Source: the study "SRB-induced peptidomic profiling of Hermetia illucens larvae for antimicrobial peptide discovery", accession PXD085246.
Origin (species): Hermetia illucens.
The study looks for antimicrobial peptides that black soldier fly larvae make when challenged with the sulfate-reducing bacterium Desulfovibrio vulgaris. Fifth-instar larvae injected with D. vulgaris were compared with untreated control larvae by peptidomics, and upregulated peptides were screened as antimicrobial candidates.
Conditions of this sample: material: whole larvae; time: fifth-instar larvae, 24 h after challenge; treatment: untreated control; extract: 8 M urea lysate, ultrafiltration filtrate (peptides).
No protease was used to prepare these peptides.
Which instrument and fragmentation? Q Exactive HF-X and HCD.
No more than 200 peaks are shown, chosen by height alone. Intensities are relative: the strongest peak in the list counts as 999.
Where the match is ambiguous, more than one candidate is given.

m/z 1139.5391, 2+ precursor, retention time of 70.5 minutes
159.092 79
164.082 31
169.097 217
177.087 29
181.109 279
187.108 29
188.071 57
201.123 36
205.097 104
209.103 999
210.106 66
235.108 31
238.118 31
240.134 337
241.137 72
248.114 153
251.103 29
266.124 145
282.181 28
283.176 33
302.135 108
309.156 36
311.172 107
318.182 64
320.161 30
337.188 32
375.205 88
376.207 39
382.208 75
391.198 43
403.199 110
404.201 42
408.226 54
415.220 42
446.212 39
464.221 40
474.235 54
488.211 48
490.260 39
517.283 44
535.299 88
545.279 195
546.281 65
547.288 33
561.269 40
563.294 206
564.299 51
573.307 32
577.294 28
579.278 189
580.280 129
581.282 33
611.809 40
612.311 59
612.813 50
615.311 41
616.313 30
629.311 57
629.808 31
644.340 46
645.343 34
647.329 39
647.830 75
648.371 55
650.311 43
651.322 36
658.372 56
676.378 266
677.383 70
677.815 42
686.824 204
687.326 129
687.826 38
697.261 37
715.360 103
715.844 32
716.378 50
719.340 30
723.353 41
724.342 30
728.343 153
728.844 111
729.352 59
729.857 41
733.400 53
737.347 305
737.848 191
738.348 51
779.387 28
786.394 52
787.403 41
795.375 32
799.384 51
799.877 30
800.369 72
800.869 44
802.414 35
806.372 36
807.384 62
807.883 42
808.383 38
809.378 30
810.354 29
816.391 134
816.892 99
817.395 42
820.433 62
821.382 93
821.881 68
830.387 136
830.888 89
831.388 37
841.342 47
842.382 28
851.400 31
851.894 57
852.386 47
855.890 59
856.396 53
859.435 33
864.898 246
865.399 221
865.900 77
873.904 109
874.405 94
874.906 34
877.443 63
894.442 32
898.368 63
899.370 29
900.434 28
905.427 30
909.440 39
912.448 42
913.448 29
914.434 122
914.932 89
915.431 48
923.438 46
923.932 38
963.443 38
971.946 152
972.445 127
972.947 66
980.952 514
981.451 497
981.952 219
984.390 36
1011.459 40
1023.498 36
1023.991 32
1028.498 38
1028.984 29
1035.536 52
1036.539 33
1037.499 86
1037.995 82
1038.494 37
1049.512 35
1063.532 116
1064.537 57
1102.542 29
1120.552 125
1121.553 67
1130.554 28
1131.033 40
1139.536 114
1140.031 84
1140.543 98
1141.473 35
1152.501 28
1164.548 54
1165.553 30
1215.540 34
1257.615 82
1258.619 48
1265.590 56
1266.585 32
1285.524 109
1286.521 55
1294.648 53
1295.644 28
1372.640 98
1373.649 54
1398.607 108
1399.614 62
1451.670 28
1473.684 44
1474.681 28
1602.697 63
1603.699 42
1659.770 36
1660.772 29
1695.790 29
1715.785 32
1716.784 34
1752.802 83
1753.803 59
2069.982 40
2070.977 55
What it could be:
- HAGPTVIGSGWGHDTWSVDLW (high, 99%)
Modifications: none
Elemental formula: C105H144N28O30
Monoisotopic mass: 2277.0603 Da
Precursor error: +1.5 ppm
Matched intensity: 65%
Backbone bonds with an ion: 17 of 20
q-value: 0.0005
From protein: Cuticle protein 16.5 (HERILL_LOCUS4016, A0A7R8YQW3)
Organism: Hermetia illucens
Precursor neutral mass: 2277.064 Da
Ions assigned: W immonium (159.092); int. SV-H2O (169.097); a2 (181.109); int. SV (187.108); int. TV (201.123); y1 (205.097); b2 (209.103); b2 isotope (210.106); b3-H2O (248.114); b3 (266.124); int. SVD (302.135); y2 (318.182); int. SVDL (415.220); b5-H2O (446.212); b5 (464.221); int. TWSV (474.235); int. WSVD (488.211); a6 (535.299); b6-H2O (545.279); b6-H2O isotope (546.281); b6-H2O 2nd isotope (547.288); b6 (563.294); b6 isotope (564.299); b13^2+ (629.311); b13^2+ isotope (629.808); b7-H2O (658.372); b7 (676.378); b7 isotope (677.383); b14-H2O^2+ (677.815); b14^2+ (686.824); b14^2+ isotope (687.326); b14^2+ 2nd isotope (687.826); b15-H2O^2+ (728.343); b15-H2O^2+ isotope (728.844); b15-H2O^2+ 2nd isotope (729.352); b15-H2O^2+ 3rd isotope (729.857); b8 (733.400); b15^2+ (737.347); b15^2+ isotope (737.848); b15^2+ 2nd isotope (738.348); b9-H2O (802.414); b9 (820.433); b16-H2O^2+ (821.382); b16-H2O^2+ isotope (821.881); b16^2+ (830.387); b16^2+ isotope (830.888); b16^2+ 2nd isotope (831.388); b10-H2O (859.435); b17-H2O^2+ (864.898); b17-H2O^2+ isotope (865.399); b17-H2O^2+ 2nd isotope (865.900); b17^2+ (873.904); b17^2+ isotope (874.405); b17^2+ 2nd isotope (874.906); b18-H2O^2+ (914.434); b18-H2O^2+ isotope (914.932); b18-H2O^2+ 2nd isotope (915.431); b18^2+ (923.438); b18^2+ isotope (923.932); b19-H2O^2+ (971.946); b19-H2O^2+ isotope (972.445); b19-H2O^2+ 2nd isotope (972.947); b19^2+ (980.952); b19^2+ isotope (981.451); b19^2+ 2nd isotope (981.952); a11 (1035.536); a11 isotope (1036.539); b20^2+ (1037.499); b20^2+ isotope (1037.995); b20^2+ 2nd isotope (1038.494); b11 (1063.532); b11 isotope (1064.537); b12-H2O (1102.542); b12 (1120.552); b12 isotope (1121.553); prec-NH3^2+ (1131.033); prec^2+ (1139.536); prec^2+ isotope (1140.031); prec^2+ 2nd isotope (1140.543); y10 (1215.540); b13 (1257.615); b13 isotope (1258.619); b14 (1372.640); b14 isotope (1373.649); b15 (1473.684); b15 isotope (1474.681); y14 (1602.697); y14 isotope (1603.699); b16 (1659.770); b16 isotope (1660.772); y15 (1715.785); y15 isotope (1716.784); y19 (2069.982); y19 isotope (2070.977)